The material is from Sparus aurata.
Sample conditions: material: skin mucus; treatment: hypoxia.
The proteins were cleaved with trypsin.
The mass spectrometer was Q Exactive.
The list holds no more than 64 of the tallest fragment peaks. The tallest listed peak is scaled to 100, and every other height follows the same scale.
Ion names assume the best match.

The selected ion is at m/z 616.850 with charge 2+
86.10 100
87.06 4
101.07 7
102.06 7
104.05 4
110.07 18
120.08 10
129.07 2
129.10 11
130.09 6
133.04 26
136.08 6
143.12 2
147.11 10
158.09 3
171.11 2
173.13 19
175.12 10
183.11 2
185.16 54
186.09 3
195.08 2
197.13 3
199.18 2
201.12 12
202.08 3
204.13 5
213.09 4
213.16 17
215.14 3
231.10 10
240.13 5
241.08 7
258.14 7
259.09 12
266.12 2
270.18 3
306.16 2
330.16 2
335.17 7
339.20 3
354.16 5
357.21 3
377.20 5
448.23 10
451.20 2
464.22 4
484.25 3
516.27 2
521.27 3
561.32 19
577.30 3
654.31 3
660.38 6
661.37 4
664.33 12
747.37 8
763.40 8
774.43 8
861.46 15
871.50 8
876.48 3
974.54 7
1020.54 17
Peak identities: 147.11 is y1 +K, 204.13 is y2 +G, 335.17 is y3 +M, 464.22 is y4 +E, 577.30 is y5 +L, 664.33 is y6 +S, 763.40 is y7 +V, 876.48 is y8 +L, 1020.54 is y10 +GS, 213.16 is b2 +VL, 270.18 is b3 +G, 357.21 is b4 +S, 129.10 is y1-H2O, 130.09 is y1-NH3, 339.20 is b4-H2O, 185.16 is a2, 143.12 is LG-CO internal, 171.11 is LG internal, 173.13 is SL-CO internal, 183.11 is SL-H2O internal, 201.12 is SL internal, 240.13 is LGS-H2O internal, 258.14 is LGS internal, 330.16 is SLE internal, 86.10 is imm. L/I, 102.06 is imm. E, 104.05 is imm. M
Possible sequences:
  VLGSLVSLEMGK (99%)
PTMs: none; Bond coverage: 10 of 11; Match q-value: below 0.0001; Source protein: aldehyde dehydrogenase (NAD(+)) (ALDH7A1, A0A671URL5); Measured neutral mass: 1231.685 Da
Likely co-fragmented peptide: EELSNVLAAMR [z=2] - 175.12 is y1, 259.09 is b2, 306.16 is y2, 377.20 is y3, 448.23 is y4, 561.32 is y5, 660.38 is y6, 774.43 is y7, 861.46 is y8, 974.54 is y9